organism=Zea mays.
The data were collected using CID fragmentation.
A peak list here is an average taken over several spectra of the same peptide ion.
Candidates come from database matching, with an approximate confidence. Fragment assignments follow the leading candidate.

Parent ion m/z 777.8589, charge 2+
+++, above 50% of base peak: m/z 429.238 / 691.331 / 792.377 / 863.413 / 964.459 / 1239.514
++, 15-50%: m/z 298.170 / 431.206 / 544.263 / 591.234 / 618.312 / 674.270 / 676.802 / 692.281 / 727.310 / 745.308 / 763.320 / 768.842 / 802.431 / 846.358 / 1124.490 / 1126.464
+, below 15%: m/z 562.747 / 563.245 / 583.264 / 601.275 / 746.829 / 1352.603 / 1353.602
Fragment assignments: y4 (429.238), y5 +D (544.263), y6 +F (691.331), y7 +T (792.377), y8 +A (863.413), y9 +T (964.459), y10 +C[Carbamidomethyl] (1124.490), y10++ (562.747), y11 +D (1239.514), y12 +L (1352.603), y12++ (676.802), b4 (431.206), b5 +C[Carbamidomethyl] (591.234), b6 +T (692.281), b7 +A (763.320), b10 +TFD (1126.464), b3-H2O (298.170), b6-H2O (674.270), b7-H2O (745.308), b8-H2O (846.358), a5 (563.245), precursor-H2O++ (768.842), y12 isotope (1353.602)
Best match: TTLDC[Carbamidomethyl]TATFDPANK
Confidence: confident
Calculated mass: 1553.7032 Da | Intensity explained: 87% | Residues whose order the peaks leave open: P11-K14